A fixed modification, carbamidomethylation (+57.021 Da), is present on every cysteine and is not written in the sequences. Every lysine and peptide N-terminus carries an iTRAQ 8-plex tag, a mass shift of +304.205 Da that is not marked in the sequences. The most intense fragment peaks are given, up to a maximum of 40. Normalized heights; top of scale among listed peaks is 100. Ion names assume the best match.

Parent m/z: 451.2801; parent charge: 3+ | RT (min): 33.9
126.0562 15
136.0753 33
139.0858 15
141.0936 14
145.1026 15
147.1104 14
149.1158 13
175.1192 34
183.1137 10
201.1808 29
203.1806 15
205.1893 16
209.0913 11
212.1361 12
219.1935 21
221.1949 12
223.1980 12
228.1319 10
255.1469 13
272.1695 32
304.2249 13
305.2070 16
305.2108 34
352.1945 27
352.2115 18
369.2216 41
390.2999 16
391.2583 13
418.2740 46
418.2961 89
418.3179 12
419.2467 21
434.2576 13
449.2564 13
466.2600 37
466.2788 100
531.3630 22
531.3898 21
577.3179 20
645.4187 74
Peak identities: y4 = 466.2788; b1 = 418.2961; b3 = 645.4187; y3 = 369.2216; whole tag = 305.2108; y1 = 175.1192; y2 = 272.1695; y3-NH3 = 352.1945; b2 = 531.3898; y5-NH3 = 577.3179; a1 = 390.2999; y4-NH3 = 449.2564; y2-NH3 = 255.1469; int. LN = 228.1319
Leading candidate: LLNIQPPPR [secure, 99%]
Chemical formula: C55[13C]7H106N17[15N]O15
Calculated monoisotopic mass: 1350.8290 Da
Precursor mass error: -7.8 ppm
Share of listed intensity explained: 53%
Bond coverage: 7 of 8
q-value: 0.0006
Source protein: NADH dehydrogenase [ubiquinone] iron-sulfur protein 2, mitochondrial (NDUFS2, A0ABI7XYQ6)
Protein positions: 225-233
Taxon: Felis catus

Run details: Sample organism: Felis catus. The sample: time: 7 days post-infection. The proteins were cleaved with trypsin. Measured on TripleTOF 5600.